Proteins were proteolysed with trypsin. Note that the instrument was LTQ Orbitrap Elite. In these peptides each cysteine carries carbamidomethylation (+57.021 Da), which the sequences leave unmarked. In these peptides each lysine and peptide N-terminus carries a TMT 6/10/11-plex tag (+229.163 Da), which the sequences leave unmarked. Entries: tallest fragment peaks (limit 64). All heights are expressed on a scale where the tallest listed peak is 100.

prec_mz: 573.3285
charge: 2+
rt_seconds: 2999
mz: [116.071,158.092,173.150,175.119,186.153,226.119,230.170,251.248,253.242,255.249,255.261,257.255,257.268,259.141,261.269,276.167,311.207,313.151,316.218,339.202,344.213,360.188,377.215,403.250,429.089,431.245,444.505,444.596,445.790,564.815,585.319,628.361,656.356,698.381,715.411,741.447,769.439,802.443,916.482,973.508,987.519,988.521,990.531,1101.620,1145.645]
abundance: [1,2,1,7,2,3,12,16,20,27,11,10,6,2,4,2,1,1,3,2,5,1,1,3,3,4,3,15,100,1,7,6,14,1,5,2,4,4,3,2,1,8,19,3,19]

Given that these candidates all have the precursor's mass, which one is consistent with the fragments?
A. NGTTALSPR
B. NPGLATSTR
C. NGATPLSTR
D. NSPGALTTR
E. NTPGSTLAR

Choose D, NSPGALTTR.

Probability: 99%
Ions assigned: 1145.645 [p] | 656.356 [b5] | 230.170 [cleaved tag] | 175.119 [y1] | 585.319 [b4] | 628.361 [a5] | 715.411 [y7] | 344.213 [b1] | 431.245 [b2] | 802.443 [y8] | 769.439 [b6] | 403.250 [a2] | 316.218 [a1] | 259.141 [y2-NH3] | 158.092 [y1-NH3] | 276.167 [y2] | 741.447 [a6] | 360.188 [y3-NH3] | 564.815 [p-NH3(2+)] | 698.381 [y7-NH3] | 377.215 [y3]